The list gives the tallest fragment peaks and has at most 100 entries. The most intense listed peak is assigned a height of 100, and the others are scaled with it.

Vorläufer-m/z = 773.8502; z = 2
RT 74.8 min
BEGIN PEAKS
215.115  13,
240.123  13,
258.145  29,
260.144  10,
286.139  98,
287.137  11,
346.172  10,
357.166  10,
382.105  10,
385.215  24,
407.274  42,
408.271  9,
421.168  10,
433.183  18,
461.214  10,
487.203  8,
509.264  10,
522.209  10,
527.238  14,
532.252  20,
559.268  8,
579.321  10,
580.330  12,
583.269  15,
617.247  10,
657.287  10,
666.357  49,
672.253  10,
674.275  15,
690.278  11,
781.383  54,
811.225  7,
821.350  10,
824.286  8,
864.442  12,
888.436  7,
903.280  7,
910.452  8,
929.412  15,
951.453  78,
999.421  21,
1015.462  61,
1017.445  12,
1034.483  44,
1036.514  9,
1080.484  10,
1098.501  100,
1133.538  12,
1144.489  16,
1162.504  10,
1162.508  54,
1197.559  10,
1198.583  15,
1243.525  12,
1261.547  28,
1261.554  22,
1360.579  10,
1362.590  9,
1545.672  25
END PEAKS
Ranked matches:
- ADVVM[+15.9949]SM[+15.9949]DSGDFIK (fairly confident, 90%)
Calculated mass: 1545.6691 Da
Matched intensity: 44%
Backbone bonds with an ion: 7 of 13
Observed mass: 1545.686 Da
Order not fixed by the main ion series: A1-V3, S6-M7, G10-D11, F12-K14
Fragment assignments: 407.274 is y3, 579.321 is y5, 666.357 is y6, 781.383 is y7, 1015.462 is y9, 1162.504 is y10, 1261.547 is y11, 286.139 is b3, 385.215 is b4, 532.252 is b5, 951.453 is y9-CH4SO, 1144.489 is y10-H2O, 1197.559 is y11-CH4SO, 258.145 is a3, 461.214 is int(DVVM[+15.9949])

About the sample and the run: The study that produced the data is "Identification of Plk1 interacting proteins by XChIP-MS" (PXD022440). Sample from Xenopus laevis. The study asks which chromatin-bound and nuclear proteins interact with Polo-like kinase 1 during unperturbed DNA replication in Xenopus egg extracts. Sperm nuclei replicated in extract for 15 or 60 minutes were cross-linked, their chromatin was sheared, and it was immunoprecipitated with anti-Plk1 or pre-immune control serum before shotgun proteomics. Experimental condition: material: chromatin immunoprecipitate from sperm nuclei replicated in egg extract; extract: formaldehyde cross-linked chromatin immunoprecipitation, in-gel tryptic digest. Digestion of the proteins employed trypsin. Data acquired on TripleTOF 4600.